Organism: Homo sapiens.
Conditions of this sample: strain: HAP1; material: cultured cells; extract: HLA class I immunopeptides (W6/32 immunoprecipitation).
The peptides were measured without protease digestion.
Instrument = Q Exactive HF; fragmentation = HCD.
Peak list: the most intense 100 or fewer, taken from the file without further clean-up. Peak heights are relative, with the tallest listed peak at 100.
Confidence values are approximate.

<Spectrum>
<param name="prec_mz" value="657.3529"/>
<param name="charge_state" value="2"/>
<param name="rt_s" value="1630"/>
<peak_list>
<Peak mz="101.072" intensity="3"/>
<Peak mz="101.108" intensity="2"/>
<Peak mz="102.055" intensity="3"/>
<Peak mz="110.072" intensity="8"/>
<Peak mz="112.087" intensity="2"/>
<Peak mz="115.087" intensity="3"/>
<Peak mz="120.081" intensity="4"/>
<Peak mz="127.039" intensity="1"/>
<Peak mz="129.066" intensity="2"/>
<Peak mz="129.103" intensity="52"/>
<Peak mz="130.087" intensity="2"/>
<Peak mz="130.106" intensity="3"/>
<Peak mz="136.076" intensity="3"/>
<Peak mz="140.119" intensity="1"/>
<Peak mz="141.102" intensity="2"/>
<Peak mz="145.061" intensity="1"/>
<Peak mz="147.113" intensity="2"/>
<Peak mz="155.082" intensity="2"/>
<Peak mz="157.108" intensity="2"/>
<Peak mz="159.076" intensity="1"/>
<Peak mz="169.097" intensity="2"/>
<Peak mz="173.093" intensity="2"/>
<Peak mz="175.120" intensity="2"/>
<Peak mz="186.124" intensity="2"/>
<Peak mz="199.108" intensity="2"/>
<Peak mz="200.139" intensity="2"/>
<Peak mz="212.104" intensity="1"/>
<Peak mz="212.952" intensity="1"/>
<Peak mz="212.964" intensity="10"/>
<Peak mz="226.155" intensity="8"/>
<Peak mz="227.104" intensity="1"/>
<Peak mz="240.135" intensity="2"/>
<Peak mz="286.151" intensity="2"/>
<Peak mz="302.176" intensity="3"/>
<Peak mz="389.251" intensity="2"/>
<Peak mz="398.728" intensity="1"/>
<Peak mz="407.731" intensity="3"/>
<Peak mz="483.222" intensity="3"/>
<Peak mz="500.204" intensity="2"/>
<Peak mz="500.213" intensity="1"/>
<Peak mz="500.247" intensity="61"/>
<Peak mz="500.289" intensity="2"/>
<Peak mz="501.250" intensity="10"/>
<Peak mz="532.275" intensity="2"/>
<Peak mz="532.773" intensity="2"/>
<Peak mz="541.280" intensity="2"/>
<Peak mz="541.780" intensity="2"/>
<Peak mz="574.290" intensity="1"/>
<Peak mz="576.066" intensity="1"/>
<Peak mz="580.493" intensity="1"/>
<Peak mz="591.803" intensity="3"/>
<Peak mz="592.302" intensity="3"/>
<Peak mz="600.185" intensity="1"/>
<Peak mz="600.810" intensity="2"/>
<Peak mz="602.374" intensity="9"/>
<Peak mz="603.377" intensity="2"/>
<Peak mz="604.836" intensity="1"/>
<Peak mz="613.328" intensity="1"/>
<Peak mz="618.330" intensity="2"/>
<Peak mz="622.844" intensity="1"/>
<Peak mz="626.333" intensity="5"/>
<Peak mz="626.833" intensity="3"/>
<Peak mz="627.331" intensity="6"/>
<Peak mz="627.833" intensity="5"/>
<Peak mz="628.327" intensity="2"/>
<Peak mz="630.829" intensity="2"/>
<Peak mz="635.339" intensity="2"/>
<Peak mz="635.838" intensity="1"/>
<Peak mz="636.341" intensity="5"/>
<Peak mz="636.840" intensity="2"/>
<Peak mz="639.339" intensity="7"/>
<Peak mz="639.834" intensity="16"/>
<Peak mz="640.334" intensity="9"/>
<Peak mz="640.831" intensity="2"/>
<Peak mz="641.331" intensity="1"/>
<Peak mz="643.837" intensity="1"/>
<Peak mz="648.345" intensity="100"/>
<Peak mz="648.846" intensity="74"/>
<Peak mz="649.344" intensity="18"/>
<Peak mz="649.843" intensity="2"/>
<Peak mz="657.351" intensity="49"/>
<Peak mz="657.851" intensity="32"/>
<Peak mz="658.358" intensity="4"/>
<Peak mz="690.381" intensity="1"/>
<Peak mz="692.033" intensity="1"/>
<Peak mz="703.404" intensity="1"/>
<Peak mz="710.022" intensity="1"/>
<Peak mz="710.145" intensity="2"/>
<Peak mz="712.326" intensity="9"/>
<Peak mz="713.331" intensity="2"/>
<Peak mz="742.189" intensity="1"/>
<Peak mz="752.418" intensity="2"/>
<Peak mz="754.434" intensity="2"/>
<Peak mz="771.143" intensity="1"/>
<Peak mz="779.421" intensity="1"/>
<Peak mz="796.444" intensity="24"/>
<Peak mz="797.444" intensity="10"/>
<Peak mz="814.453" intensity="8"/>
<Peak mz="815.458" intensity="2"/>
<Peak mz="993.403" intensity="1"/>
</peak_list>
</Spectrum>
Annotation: 389.251 [y3], 602.374 [y5], 814.453 [y7], 407.731 [y7++], 286.151 [b2], 500.247 [b4], 712.326 [b6], 541.280 [b9++], 591.803 [b10++], 796.444 [y7-H2O], 398.728 [y7-H2O++], 483.222 [b4-NH3], 532.275 [b9-H2O++], 648.345 [p-H2O++], 657.351 [p++], 102.055 [imm E], 112.087 [imm R-NH3], 501.250 [b4 M+1], 532.773 [b9-H2O++ M+1], 541.780 [b9++ M+1], 592.302 [b10++ M+1], 603.377 [y5 M+1], 648.846 [p-H2O++ M+1], 649.344 [p-H2O++ M+2], 649.843 [p-H2O++ M+3], 657.851 [p++ M+1], 658.358 [p++ M+2], 713.331 [b6 M+1], 797.444 [y7-H2O M+1], 815.458 [y7 M+1]
Suggested sequence: REVDPDGRRTL
Reliability: near certain
Mods: none
Elemental formula: C53H92N20O19
Calculated mass: 1312.6848 Da
Precursor mass error: +4.9 ppm
Matched intensity: 66%
Bonds covered: 6 of 10
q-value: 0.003
Protein's organism: Homo sapiens